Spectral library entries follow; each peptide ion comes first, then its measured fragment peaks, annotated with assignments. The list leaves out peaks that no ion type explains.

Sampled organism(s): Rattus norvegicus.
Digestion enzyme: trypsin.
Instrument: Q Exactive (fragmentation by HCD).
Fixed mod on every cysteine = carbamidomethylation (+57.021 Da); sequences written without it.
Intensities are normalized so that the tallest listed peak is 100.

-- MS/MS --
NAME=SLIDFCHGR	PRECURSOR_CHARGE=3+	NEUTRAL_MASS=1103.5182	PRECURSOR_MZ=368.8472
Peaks
173.129 [100] a2
175.119 [13] y1
183.113 [6] b2-H2O
201.123 [18] b2
229.118 [8] internal-ID
232.140 [13] y2
338.652 [5] y5^2
352.172 [3] y3-NH3
396.165 [7] y6^2
529.230 [21] y4
676.298 [19] y5
791.325 [30] y6
Probability correct: 99%

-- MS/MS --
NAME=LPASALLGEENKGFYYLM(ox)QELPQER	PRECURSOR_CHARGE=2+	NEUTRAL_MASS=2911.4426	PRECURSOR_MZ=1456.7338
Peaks
175.119 [38] y1
327.167 [20] internal-PASA
422.240 [9] b5-H2O
440.249 [43] b5
512.244 [12] y4-NH3
525.338 [18] a6
529.272 [100] y4
553.334 [63] b6
638.421 [15] a7
642.360 [36] y5
666.418 [26] b7
771.395 [15] y6
852.476 [15] b9
899.452 [19] y7
981.515 [16] b10
1095.564 [22] b11
1159.571 [17] y9
1223.661 [25] b12
1322.622 [14] y10
1424.716 [77] parent-CH4SO^2
1427.736 [13] b14
1448.211 [18] parent-NH3^2
1485.686 [20] y11
1689.787 [38] y13
1753.851 [13] b16
1931.925 [10] y15
2060.952 [11] y16
2183.025 [23] y18-CH4SO
2247.083 [25] y18
2296.099 [11] y19-CH4SO
2384.148 [12] b21
Probability correct: 99%

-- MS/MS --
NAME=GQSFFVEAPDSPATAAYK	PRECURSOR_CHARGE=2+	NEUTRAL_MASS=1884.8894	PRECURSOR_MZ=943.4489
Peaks
169.061 [9] b2-NH3
186.088 [13] b2
229.118 [8] internal-VE
247.146 [10] internal-FV
255.108 [12] b3-H2O
273.120 [16] b3
295.143 [8] internal-FF
364.167 [7] internal-SFF-H2O
382.177 [20] internal-SFF
402.177 [10] b4-H2O
447.225 [6] internal-FVEA
452.250 [9] y4
481.245 [9] internal-SFFV
553.299 [10] y5
721.386 [14] y7
808.417 [20] y8
1020.498 [100] y10
1091.533 [41] y11
1202.573 [9] y12-H2O
1220.574 [47] y12
1319.652 [26] y13
1466.708 [20] y14
Probability correct: 99%